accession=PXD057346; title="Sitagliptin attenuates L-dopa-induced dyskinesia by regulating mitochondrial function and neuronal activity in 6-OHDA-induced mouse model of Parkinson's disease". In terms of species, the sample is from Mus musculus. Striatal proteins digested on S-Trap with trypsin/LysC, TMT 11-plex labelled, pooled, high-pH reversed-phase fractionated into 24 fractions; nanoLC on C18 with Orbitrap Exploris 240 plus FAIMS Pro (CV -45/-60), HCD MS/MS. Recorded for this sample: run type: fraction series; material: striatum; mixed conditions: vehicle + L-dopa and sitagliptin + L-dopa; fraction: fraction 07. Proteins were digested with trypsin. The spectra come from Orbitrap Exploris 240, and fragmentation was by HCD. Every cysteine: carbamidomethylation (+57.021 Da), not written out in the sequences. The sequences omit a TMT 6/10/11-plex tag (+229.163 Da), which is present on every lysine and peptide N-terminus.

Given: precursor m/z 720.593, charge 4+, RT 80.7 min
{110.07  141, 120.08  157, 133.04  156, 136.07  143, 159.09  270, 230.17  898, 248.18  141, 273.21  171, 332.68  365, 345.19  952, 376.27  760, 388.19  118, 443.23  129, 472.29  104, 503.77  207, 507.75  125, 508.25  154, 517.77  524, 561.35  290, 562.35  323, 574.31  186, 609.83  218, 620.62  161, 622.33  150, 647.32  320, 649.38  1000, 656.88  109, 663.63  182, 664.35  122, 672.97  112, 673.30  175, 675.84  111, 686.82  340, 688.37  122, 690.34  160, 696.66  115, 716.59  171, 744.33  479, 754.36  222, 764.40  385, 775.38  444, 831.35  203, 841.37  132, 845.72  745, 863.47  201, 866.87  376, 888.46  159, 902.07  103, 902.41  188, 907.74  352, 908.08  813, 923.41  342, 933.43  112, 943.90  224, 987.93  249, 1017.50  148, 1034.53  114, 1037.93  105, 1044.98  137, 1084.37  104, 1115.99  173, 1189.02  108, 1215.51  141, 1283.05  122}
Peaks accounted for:
  376.27 y1
  562.35 y2
  649.38 y3
  764.40 y4
  863.47 y5
  507.75 y6++
  686.82 y9++
  831.35 y11++
  866.87 y12++
  923.41 y13++
  987.93 y14++
  845.72 y18+++
  345.19 b1
  508.25 b2
  664.35 b3
  332.68 b3++
  1034.53 b6
  517.77 b6++
  574.31 b7++
  609.83 b8++
  754.36 b10++
  933.43 b13++
  1115.99 b16++
  647.32 b3-NH3
  775.38 b4-NH3
  388.19 b4-NH3++
  888.46 b5-NH3
  1017.50 b6-NH3
  133.04 Imm-C(cam)
  136.07 Imm-Y
  159.09 Imm-W
  230.17 tag ion
Assignment: DYRQLELACETQEEVDSWK + a sodium ion in place of a proton (+21.982 Da) (site open) - probable
Species: Mus musculus